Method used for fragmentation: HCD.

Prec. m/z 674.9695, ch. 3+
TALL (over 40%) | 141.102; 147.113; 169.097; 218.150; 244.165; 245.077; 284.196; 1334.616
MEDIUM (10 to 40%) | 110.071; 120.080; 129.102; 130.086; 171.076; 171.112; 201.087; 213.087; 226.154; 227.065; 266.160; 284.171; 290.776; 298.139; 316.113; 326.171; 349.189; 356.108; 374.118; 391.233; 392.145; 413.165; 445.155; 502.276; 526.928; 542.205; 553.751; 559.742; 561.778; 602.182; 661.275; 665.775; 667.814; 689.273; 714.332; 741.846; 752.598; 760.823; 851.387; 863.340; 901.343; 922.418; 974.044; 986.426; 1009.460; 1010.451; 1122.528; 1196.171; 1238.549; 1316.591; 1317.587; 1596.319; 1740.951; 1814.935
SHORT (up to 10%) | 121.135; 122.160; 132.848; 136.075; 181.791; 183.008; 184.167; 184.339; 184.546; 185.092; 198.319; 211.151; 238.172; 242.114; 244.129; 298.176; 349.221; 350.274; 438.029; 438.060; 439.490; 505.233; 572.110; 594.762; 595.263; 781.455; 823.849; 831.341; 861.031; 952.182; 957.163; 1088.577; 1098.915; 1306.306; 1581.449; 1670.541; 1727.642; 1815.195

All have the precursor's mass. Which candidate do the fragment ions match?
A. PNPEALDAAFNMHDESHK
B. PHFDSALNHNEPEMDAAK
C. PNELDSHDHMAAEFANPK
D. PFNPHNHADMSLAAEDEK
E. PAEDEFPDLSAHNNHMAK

E, that is, PAEDEFPDLSAHNNHMAK. Matched b and y ion counts: 2 for A, 2 for B, 2 for C, 2 for D and 18 for E.

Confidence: secure
Matched peaks: immonium H at 110.07, immonium F at 120.08, y1-H2O+ at 129.10, y1-NH3+ at 130.09, a2+ at 141.10, y1+ at 147.11, b2+ at 169.10, int(PD-CO) at 185.09, int(AE) at 201.09, int(PD) at 213.09, y2+ at 218.15, int(ED-H2O) at 227.07, int(ED) at 245.08, b3+ at 298.14, int(AED) at 316.11, int(PDL) at 326.17, y3+ at 349.19, int(EDE-H2O) at 356.11, int(EDE) at 374.12, int(DEF) at 392.15, b4+ at 413.17, int(AEDE) at 445.16, y9++ at 505.23, b5+ at 542.21, y10++ at 561.78, y12++ at 667.81, b6+ at 689.27, y6+ at 714.33, b14-NH3++ at 760.82, y7+ at 851.39, b8+ at 901.34, y8+ at 922.42, y9+ at 1009.46, y10+ at 1122.53, y12-H2O+ at 1316.59, y12-NH3+ at 1317.59, y12+ at 1334.62